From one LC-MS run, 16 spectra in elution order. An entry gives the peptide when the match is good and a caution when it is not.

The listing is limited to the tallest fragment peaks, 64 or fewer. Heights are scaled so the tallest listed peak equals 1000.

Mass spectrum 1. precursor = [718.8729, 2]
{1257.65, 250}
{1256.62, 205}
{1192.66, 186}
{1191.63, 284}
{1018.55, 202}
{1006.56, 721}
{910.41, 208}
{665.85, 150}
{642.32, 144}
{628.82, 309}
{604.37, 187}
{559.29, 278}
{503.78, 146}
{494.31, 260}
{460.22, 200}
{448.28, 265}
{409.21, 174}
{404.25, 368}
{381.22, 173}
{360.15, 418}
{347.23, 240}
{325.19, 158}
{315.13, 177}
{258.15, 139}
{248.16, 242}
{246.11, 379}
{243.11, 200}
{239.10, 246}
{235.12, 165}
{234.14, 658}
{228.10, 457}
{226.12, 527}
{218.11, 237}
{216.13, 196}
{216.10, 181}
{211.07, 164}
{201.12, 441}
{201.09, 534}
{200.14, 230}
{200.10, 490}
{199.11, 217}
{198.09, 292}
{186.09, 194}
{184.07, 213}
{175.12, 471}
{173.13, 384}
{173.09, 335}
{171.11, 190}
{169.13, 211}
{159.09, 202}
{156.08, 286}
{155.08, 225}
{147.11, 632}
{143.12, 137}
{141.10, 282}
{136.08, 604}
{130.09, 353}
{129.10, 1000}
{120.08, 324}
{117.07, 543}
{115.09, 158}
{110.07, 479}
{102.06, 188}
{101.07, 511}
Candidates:
  (cam)-STGGAPTFNVTVTK, likely
Annotation:
a1: 117.07
immonium F: 120.08
y1-H2O: 129.10
y1-NH3: 130.09
y1: 147.11
internal-GGA: 186.09
internal-TGG-H2O: 198.09
internal-TGG: 216.10
a2: 218.11
internal-GAP: 226.12
b2-H2O: 228.10
b2: 246.11
y2: 248.16
y3: 347.23
b4: 360.15
y4: 448.28
internal-PTFN: 460.22
y9²⁺: 503.78
internal-PTFNV: 559.29
y9: 1006.56
y12: 1191.63

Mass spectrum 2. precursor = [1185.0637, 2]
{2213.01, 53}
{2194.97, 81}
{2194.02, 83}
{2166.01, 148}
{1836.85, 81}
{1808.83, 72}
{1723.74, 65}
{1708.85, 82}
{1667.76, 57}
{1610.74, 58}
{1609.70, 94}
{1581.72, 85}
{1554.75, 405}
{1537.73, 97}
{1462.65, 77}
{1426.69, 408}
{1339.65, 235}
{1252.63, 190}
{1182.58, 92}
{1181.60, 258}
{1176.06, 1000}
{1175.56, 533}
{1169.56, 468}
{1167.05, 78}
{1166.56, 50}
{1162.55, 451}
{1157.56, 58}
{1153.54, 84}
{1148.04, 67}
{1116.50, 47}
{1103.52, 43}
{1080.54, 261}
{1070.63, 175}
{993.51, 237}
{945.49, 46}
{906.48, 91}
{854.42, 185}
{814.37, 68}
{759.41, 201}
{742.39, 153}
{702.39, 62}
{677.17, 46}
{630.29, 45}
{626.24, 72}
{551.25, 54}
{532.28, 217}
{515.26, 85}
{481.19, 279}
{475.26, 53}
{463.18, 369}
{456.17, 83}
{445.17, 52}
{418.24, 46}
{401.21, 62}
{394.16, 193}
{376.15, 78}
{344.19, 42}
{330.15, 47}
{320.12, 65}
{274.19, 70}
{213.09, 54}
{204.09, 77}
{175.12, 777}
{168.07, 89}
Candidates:
  (cam)-TSYSYRQSSATSSFGGLGGGSVR, likely
Annotation:
y1: 175.12
y2: 274.19
y3-NH3: 344.19
y4-NH3: 401.21
y4: 418.24
y5: 475.26
y6-NH3: 515.26
y6: 532.28
y8: 702.39
y9-NH3: 742.39
y9: 759.41
y10: 906.48
y11: 993.51
y12: 1080.54
prec-H2O²⁺: 1176.06
y13: 1181.60
y14: 1252.63
y15: 1339.65
y16: 1426.69
y17-NH3: 1537.73
y17: 1554.75
b14: 1610.74
b15: 1667.76
y22-NH3: 2194.02
b22: 2194.97

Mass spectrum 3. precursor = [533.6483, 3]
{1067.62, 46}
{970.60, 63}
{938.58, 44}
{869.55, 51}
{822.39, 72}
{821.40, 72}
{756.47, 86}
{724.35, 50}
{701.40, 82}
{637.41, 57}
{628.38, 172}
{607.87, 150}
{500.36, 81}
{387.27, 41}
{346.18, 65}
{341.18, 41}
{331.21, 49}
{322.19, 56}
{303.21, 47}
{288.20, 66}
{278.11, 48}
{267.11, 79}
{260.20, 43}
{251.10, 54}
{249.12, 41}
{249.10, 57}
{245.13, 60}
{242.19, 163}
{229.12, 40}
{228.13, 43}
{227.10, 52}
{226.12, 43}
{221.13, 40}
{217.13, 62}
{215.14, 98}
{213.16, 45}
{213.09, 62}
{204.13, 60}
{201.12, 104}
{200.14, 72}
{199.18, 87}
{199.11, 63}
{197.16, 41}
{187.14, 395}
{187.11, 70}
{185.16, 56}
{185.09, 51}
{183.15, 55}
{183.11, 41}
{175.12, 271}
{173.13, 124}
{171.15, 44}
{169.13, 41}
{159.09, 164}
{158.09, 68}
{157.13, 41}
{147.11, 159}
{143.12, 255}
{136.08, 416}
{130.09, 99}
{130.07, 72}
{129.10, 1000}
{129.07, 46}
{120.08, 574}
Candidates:
  (cam)-VLDPFTIKPLDRK, likely
  VLD(cam)PFTIKPLDRK, unlikely
Annotation, assuming the first:
immonium F: 120.08
a1: 129.10
y1-NH3: 130.09
y1: 147.11
a2: 242.19
y2: 303.21
internal-PFT: 346.18
y10²⁺: 607.87
y5: 628.38
y6: 756.47
y7: 869.55
y8: 970.60

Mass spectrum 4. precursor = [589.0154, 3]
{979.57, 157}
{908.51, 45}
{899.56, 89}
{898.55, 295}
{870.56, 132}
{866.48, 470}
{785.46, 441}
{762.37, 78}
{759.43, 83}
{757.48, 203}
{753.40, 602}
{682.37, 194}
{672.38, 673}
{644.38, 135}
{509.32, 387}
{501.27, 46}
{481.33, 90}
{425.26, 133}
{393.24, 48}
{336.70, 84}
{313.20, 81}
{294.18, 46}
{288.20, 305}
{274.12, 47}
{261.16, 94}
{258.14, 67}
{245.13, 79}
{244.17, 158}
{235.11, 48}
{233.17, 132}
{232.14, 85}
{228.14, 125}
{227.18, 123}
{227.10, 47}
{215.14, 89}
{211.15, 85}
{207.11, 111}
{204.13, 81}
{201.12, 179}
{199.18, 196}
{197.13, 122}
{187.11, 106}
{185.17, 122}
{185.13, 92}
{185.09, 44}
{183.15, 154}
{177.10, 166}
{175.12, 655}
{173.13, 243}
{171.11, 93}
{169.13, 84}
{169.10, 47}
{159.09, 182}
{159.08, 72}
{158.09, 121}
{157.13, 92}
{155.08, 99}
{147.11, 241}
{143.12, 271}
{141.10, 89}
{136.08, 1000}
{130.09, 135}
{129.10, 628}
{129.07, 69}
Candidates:
  RGVPVYLLLAQEHLR with an M+1 precursor, confident
Share of listed intensity explained: 59%
Organism: Homo sapiens
Annotation:
immonium Y: 136.08
internal-LA-CO: 157.13
y1-NH3: 158.09
internal-VP-CO: 169.13
y1: 175.12
internal-LA: 185.13
internal-VP: 197.13
internal-LL-CO: 199.18
internal-LL: 227.18
y2: 288.20
b3: 313.20
b6²⁺: 336.70
b7²⁺: 393.24
y3: 425.26
a5: 481.33
b5: 509.32
a6: 644.38
b6: 672.38
y5: 682.37
y6: 753.40
a7: 757.48
b7: 785.46
y7: 866.48
b8: 898.55
y8: 979.57

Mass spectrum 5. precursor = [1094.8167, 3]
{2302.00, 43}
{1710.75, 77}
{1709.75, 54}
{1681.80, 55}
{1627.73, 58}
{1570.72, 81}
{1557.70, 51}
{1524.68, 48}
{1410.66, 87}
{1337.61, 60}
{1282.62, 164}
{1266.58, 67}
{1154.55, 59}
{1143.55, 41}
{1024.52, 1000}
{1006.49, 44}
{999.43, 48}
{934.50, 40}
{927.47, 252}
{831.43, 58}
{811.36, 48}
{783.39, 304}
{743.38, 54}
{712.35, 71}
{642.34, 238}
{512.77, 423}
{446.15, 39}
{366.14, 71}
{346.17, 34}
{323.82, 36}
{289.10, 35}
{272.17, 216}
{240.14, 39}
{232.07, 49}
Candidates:
  APGQC(cam)LRPPC(cam)EAWGEC(cam)GAEEPPSTPC(cam)LPR with an M+3 precursor, probable
Share of listed intensity explained: 80%
Organism: Homo sapiens
Annotation:
y2: 272.17
internal-QC(cam): 289.10
y9²⁺: 512.77
y5: 642.34
internal-PGQC(cam)LR: 712.35
y6: 743.38
b7: 783.39
y8: 927.47
b18²⁺: 999.43
y9: 1024.52
b11: 1266.58
y11: 1282.62
b12: 1337.61
y13: 1410.66
y14: 1570.72
b15: 1709.75
b15+i: 1710.75

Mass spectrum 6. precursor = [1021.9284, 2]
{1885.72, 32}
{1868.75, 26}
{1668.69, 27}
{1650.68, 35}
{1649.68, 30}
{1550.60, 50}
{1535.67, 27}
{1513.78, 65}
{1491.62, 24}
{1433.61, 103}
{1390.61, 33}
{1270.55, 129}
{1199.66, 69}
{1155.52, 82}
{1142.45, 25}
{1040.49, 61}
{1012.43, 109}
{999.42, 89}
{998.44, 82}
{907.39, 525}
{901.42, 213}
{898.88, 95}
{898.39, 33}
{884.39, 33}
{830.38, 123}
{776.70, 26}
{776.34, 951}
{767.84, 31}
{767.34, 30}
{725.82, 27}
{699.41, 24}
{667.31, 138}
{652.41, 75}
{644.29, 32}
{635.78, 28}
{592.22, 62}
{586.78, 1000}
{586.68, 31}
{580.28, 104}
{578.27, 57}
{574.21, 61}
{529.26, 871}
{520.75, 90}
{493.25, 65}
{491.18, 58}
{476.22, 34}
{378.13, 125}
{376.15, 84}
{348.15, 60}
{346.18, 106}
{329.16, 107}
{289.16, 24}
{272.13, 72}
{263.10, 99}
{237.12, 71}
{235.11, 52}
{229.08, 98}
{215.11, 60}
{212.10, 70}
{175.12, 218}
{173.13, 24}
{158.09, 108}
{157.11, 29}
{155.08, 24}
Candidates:
  (carb)-ADFDTYDDRAYSSFGGGR, probable
Share of listed intensity explained: 82%
Organism: Homo sapiens
Annotation:
y1-H2O: 157.11
y1-NH3: 158.09
y1: 175.12
y2-NH3: 215.11
internal-AY: 235.11
internal-DF: 263.10
y3-NH3: 272.13
y3: 289.16
y4-NH3: 329.16
y4: 346.18
internal-DFD: 378.13
y5-NH3: 476.22
y5: 493.25
y10-NH3²⁺: 520.75
y10²⁺: 529.26
y11-NH3²⁺: 578.27
y6: 580.28
y11²⁺: 586.78
y12-NH3²⁺: 635.78
y12²⁺: 644.29
y7: 667.31
y13²⁺: 725.82
y14-H2O²⁺: 767.34
y14-H2O²⁺+i: 767.84
y14²⁺: 776.34
y8: 830.38
y9-NH3: 884.39
y16-H2O²⁺: 898.39
y16-NH3²⁺: 898.88
y9: 901.42
y16²⁺: 907.39
y10-NH3: 1040.49
b9: 1142.45
y11-NH3: 1155.52
y12-NH3: 1270.55
y13-NH3: 1433.61
b13: 1550.60
y15-NH3: 1649.68
y15-NH3+i: 1650.68
b17: 1868.75

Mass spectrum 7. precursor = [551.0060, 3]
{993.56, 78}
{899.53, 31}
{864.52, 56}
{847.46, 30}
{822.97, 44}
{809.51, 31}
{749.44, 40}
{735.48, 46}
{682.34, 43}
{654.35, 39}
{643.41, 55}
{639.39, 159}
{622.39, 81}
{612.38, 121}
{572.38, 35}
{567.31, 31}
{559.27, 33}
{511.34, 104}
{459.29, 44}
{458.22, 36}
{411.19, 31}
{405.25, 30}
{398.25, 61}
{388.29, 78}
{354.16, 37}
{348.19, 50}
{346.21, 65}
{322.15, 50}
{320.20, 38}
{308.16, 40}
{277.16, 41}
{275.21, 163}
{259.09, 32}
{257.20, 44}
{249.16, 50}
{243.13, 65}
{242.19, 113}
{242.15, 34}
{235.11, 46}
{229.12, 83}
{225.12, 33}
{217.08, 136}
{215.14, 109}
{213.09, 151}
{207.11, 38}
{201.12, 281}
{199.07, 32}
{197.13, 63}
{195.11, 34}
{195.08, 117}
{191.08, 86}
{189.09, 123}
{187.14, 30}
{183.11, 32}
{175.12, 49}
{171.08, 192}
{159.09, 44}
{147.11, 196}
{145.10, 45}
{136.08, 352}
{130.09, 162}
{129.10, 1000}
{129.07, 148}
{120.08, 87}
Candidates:
  (cam)-RLAIQLGAQALLGAAK, likely
Annotation:
y1-H2O: 129.10
y1-NH3: 130.09
y3²⁺: 145.10
y1: 147.11
y2-NH3: 201.12
internal-LGA: 242.15
b5²⁺: 320.20
y4: 346.21
b3: 398.25
b7²⁺: 405.25
y5: 459.29
b4: 511.34
y6: 572.38
b5: 639.39
y7: 643.41
b7: 809.51
y10: 899.53

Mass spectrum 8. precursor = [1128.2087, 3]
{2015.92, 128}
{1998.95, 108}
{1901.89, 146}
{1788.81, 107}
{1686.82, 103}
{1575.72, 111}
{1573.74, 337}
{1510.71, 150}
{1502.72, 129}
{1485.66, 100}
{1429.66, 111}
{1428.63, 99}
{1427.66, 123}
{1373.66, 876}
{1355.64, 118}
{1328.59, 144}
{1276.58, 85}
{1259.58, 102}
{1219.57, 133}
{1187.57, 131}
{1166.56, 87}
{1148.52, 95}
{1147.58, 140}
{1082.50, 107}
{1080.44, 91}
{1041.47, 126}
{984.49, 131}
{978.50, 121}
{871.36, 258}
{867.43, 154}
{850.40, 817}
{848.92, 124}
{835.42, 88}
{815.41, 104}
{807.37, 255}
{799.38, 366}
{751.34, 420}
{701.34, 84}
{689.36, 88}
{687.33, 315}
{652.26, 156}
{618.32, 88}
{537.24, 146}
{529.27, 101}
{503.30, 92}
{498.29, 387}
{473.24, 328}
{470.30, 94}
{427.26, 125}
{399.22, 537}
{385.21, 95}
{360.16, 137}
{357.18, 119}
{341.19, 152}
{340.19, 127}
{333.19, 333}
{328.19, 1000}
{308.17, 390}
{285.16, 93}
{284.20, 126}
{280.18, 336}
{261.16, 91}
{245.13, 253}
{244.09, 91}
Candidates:
  (cam)-HLNDDVVKIDFEDVIAEPEGTHSFDGIWK, possible
  H(cam)LNDDVVKIDFEDVIAEPEGTHSFDGIWK, unlikely
Annotation, assuming the first:
a2: 280.18
internal-VIA: 284.20
b2: 308.17
internal-DVI: 328.19
y2: 333.19
internal-DVIA: 399.22
y4: 503.30
b4: 537.24
y5: 618.32
b5: 652.26
y12²⁺: 687.33
b6: 751.34
b13²⁺: 799.38
b14²⁺: 848.92
b7: 850.40
b8: 978.50
y11-NH3: 1259.58
y11: 1276.58
y12-H2O: 1355.64
y12: 1373.66
y13-NH3: 1485.66
y13: 1502.72
y14: 1573.74
y15: 1686.82

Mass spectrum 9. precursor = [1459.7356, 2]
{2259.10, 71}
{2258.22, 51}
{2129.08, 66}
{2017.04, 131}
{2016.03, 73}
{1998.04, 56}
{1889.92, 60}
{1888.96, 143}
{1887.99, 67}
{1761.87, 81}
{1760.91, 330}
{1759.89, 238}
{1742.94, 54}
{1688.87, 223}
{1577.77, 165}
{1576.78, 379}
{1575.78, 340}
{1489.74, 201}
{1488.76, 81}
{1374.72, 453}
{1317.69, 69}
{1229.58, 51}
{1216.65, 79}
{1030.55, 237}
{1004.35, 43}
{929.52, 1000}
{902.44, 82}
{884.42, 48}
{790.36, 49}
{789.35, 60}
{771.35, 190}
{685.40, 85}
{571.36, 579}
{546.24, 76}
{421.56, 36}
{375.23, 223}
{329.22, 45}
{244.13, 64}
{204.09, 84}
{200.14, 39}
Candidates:
  SGVISDTELQQALSN(deam)GTWTPFNPVTVR, possible
  SGVISDTELQQALSNGTWTPFNPVTVR with an M+1 precursor, unlikely
Organism: Homo sapiens
Annotation, assuming the first:
b3: 244.13
y3: 375.23
y5: 571.36
y6: 685.40
b8-H2O: 771.35
b8: 789.35
b9-H2O: 884.42
b9: 902.44
y8: 929.52
y9: 1030.55
y10: 1216.65
b12: 1229.58
y11: 1317.69
y12: 1374.72
y13: 1489.74
y14: 1576.78
y16: 1760.91
y17: 1888.96
y18: 2017.04
y20: 2259.10

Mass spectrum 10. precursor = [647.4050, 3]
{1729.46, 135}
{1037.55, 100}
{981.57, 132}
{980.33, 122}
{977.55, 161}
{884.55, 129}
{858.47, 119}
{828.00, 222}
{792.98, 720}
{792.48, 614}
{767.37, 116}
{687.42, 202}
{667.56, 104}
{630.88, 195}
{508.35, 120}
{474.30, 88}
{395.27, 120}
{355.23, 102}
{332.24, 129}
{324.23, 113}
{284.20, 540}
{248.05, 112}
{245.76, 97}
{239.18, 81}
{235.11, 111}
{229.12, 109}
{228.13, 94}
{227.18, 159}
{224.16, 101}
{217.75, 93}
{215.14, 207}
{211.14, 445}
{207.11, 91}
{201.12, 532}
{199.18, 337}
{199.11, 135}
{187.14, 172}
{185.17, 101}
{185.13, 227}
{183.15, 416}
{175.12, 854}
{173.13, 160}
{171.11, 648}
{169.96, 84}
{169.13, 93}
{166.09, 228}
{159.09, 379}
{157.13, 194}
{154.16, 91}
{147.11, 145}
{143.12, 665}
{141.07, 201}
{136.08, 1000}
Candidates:
  AVLAPLIALVYSVPRLSR with an M+2 precursor, probable
Share of listed intensity explained: 70%
Organism: Homo sapiens
Annotation:
immonium Y: 136.08
a2: 143.12
internal-LA-CO: 157.13
b2: 171.11
internal-LS-CO: 173.13
y1: 175.12
internal-PL-CO: 183.15
internal-LA: 185.13
internal-LI-CO: 199.18
internal-LS: 201.12
internal-PL: 211.14
internal-LI: 227.18
b3: 284.20
internal-PLI: 324.23
b4: 355.23
internal-LAPL: 395.27
internal-PLIAL: 508.35
y11²⁺: 630.88
y12²⁺: 687.42
y14²⁺: 792.48
y14²⁺+i: 792.98
y15²⁺: 828.00
y16²⁺: 884.55
y8: 977.55

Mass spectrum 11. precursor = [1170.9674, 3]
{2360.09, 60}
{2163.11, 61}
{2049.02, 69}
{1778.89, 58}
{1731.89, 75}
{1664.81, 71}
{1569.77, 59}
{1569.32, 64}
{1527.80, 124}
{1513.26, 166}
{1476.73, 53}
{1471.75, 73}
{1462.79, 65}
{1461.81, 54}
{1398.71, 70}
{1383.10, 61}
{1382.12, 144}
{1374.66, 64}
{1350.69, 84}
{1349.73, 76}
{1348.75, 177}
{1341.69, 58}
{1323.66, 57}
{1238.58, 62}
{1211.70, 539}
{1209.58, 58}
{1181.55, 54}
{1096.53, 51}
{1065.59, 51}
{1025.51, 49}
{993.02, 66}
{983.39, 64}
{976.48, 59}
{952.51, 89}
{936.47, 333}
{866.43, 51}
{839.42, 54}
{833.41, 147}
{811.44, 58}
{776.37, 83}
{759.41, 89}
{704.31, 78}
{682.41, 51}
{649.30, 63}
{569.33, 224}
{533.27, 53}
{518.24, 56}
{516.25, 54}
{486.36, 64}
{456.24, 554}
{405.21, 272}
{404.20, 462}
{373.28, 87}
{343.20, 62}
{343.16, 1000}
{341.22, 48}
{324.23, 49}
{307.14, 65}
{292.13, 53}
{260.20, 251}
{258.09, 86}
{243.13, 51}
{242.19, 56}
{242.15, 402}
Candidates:
  DVQIILESC(cam)HN(deam)QNILGTILHPNGNITELLLK, unlikely
  DVQIILESC(cam)HNQNILGTILHPNGNITELLLK with an M+1 precursor, unlikely
  DVQIILESC(cam)HNQN(deam)ILGTILHPNGNITELLLK, unlikely
Annotation, assuming the first:
internal-QI: 242.15
y2-H2O: 242.19
internal-LE: 243.13
y2: 260.20
internal-VQI: 341.22
b3: 343.16
y3: 373.28
b4: 456.24
y4: 486.36
b5: 569.33
b6: 682.41
b14²⁺: 833.41
b18²⁺: 1025.51
y11: 1211.70
b24²⁺: 1341.69
y12: 1348.75
y24²⁺: 1350.69
y26-H2O²⁺: 1462.79
y26²⁺: 1471.75
b27²⁺: 1513.26
b28²⁺: 1569.77
b15: 1778.89
b19: 2163.11

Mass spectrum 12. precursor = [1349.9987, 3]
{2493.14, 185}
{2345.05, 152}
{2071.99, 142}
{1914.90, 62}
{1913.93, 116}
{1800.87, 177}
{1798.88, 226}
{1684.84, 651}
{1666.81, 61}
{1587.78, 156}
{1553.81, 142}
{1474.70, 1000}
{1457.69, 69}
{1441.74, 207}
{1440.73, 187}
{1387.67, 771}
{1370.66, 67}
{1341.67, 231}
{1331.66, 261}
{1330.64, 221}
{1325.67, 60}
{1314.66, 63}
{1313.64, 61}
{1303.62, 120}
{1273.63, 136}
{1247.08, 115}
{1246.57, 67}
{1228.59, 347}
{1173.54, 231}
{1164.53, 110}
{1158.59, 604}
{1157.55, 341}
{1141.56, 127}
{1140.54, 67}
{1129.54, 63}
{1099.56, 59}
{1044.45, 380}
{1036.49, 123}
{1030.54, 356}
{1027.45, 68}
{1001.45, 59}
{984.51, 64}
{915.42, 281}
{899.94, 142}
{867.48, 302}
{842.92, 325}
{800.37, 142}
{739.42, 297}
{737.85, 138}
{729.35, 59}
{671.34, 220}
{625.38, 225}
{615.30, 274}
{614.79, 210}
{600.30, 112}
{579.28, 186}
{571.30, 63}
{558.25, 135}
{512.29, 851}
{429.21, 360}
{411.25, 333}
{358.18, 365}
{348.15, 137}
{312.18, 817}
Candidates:
  MATEQRPFHLVVFGASGFTGQFVTEEVAREQ(-nh3)VDPER, unlikely
  MATEQRPFHLVVFGASGFTGQ(-nh3)FVTEEVAREQVDPER, unlikely
Annotation, assuming the first:
y5: 615.30
b15²⁺: 842.92
y21-H2O²⁺: 1173.54
y23²⁺: 1246.57
y23²⁺+i: 1247.08
b27-H2O²⁺: 1474.70
b15: 1684.84
y16: 1914.90

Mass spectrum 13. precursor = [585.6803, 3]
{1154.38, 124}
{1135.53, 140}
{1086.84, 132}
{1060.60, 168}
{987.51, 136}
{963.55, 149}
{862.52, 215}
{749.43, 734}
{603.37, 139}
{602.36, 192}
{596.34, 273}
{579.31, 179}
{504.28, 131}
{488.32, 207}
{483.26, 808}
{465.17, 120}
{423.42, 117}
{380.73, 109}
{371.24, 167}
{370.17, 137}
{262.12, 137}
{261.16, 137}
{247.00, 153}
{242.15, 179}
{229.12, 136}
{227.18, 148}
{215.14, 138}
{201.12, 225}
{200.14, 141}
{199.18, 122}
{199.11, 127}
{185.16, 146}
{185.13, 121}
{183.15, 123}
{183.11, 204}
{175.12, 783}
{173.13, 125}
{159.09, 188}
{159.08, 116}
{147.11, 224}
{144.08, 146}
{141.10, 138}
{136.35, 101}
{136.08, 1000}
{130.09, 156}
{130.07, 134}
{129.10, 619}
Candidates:
  (cam)-SPQILVPTLFNLLSR, likely
Annotation:
y1: 175.12
b3: 370.17
b4: 483.26
y4: 488.32
b5-NH3: 579.31
b5: 596.34
y5: 602.36
y6: 749.43
y7: 862.52
y8: 963.55

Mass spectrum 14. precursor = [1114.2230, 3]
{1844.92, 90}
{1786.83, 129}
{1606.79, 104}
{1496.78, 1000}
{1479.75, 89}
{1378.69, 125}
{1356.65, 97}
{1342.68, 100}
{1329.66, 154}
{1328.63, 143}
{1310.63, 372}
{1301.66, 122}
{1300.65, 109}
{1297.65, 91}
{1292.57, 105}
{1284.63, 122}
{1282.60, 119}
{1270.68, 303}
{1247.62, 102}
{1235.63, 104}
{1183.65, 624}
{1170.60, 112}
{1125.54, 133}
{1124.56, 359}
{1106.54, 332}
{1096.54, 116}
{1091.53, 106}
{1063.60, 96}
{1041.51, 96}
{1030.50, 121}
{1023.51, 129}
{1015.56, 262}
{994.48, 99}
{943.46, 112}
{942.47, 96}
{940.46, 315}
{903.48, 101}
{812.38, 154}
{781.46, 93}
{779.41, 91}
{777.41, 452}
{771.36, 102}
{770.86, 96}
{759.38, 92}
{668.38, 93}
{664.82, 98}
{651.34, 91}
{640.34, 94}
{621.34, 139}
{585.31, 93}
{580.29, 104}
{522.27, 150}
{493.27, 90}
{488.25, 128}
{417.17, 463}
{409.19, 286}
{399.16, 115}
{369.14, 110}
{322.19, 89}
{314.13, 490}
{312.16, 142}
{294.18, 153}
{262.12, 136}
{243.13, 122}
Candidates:
  EILHFHYTTWPDFGVPESPASFLNFLFK with an M+1 precursor, confident
Share of listed intensity explained: 59%
Organism: Homo sapiens
Annotation:
b2: 243.13
internal-NF: 262.12
y2: 294.18
internal-PES: 314.13
internal-PDFG: 417.17
b4: 493.27
internal-FLNF: 522.27
b5: 640.34
y5-NH3: 651.34
b10²⁺: 664.82
y5: 668.38
b12²⁺: 770.86
b12²⁺+i: 771.36
b6: 777.41
y6: 781.46
b7: 940.46
y8: 1015.56
b8-H2O: 1023.51
b8: 1041.51
b9-H2O: 1124.56
y10: 1183.65
y11: 1270.68
a10: 1300.65
b10-H2O: 1310.63
b10: 1328.63
y13-NH3: 1479.75
y13: 1496.78

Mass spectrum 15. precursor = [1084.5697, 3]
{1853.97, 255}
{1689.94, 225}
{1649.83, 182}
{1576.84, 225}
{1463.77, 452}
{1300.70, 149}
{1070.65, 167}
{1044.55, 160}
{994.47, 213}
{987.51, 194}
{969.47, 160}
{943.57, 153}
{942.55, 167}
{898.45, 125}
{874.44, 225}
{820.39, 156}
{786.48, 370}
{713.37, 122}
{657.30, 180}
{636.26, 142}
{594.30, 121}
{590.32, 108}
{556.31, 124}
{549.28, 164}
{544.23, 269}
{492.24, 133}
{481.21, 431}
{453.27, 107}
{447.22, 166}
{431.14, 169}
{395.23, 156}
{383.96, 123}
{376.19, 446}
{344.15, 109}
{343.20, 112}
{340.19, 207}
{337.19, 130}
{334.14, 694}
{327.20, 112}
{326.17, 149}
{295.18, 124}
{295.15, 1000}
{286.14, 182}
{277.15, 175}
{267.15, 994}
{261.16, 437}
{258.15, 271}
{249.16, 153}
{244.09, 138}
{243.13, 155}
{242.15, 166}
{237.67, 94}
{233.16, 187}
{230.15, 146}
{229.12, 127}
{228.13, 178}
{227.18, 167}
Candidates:
  FFADFLLAEDDIYLLYDDKGVGLGEALVK with an M+2 precursor, probable
Share of listed intensity explained: 47%
Organism: Homo sapiens
Annotation:
internal-GLG: 228.13
a2: 267.15
b2: 295.15
internal-GVGL: 327.20
internal-FAD: 334.14
internal-DFL: 376.19
internal-AEDD: 431.14
internal-ADFL: 447.22
b4: 481.21
y8: 786.48
y10: 942.55
y11: 1070.65
y13: 1300.70
y14: 1463.77
y15: 1576.84
y16: 1689.94

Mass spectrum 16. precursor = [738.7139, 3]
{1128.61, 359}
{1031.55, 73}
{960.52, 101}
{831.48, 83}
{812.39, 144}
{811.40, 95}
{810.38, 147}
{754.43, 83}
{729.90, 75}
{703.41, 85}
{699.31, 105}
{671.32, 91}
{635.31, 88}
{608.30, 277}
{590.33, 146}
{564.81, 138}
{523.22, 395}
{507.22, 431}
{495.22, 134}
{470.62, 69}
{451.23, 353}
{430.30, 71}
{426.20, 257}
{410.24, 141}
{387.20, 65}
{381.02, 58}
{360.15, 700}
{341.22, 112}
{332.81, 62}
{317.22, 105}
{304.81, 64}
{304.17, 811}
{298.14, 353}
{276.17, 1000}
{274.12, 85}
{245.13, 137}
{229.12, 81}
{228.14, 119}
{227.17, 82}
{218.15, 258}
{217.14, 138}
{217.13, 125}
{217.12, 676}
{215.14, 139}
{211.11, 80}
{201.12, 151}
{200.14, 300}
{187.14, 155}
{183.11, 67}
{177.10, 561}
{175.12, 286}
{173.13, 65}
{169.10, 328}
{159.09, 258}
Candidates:
  (cam)-FVFPFDYLPAEQLC(cam)IVAK, likely
Annotation:
a1: 177.10
y2-H2O: 200.14
y2-NH3: 201.12
y2: 218.15
a2: 276.17
internal-PAE: 298.14
b2: 304.17
y3: 317.22
internal-PFD: 360.15
internal-LC(cam)I: 387.20
internal-PAEQ: 426.20
y4: 430.30
b3: 451.23
internal-FPFD: 507.22
internal-PFDY: 523.22
y10²⁺: 564.81
y5: 590.33
internal-PAEQLC(cam): 699.31
y6: 703.41
b6: 810.38
y7: 831.48
y8: 960.52
y9: 1031.55
y10: 1128.61

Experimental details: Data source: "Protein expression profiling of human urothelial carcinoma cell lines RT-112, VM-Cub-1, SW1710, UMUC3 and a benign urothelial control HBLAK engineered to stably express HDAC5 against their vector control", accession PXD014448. Derived from Homo sapiens. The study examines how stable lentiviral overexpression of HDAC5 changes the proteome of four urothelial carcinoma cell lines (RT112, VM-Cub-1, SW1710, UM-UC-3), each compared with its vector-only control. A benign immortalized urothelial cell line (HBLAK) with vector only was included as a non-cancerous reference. Recorded for this sample: strain: VM-CUB-1; material: cultured cells; genotype: empty vector control; health: urothelial carcinoma; medium: DMEM GlutaMAX with 10% fetal calf serum. Peptides were generated by digestion with trypsin. Peptides were fragmented with HCD and the spectra were recorded on Q Exactive.